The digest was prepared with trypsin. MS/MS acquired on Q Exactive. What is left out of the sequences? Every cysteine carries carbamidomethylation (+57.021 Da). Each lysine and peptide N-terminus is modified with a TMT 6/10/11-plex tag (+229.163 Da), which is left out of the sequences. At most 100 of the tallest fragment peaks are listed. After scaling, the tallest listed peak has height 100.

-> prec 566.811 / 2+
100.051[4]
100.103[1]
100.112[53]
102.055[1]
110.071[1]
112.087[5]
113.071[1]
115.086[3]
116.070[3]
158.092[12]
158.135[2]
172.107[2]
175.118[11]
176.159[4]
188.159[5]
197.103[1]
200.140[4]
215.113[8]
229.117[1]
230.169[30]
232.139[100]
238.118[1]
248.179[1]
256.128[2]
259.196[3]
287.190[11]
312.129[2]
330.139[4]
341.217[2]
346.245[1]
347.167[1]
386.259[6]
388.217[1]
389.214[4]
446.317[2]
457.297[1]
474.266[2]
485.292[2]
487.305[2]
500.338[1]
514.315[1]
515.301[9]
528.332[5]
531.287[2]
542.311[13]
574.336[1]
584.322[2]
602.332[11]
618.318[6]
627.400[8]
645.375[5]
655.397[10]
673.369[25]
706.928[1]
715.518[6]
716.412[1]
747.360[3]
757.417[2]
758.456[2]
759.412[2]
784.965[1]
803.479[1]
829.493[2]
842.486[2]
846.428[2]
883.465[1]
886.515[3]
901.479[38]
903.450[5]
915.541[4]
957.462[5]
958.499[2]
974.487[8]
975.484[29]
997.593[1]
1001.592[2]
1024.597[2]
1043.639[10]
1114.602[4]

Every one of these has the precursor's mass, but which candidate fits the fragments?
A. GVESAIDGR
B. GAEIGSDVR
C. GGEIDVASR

Result: A, GVESAIDGR. A count of matched b and y ions gives 14 for A, 5 for B and 4 for C.

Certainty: confident
Ions assigned: 102.055 -> imm E, 112.087 -> imm R-NH3, 158.092 -> y1-NH3, 175.118 -> y1, 215.113 -> y2-NH3, 229.117 -> VE internal, 230.169 -> intact tag, 232.139 -> y2, 259.196 -> a1, 287.190 -> b1, 330.139 -> y3-NH3, 347.167 -> y3, 386.259 -> b2, 487.305 -> a3, 515.301 -> b3, 531.287 -> y5, 574.336 -> a4, 584.322 -> b4-H2O, 602.332 -> b4, 618.318 -> y6, 645.375 -> a5, 673.369 -> b5, 747.360 -> y7, 846.428 -> y8, 883.465 -> b7-H2O, 901.479 -> b7, 958.499 -> b8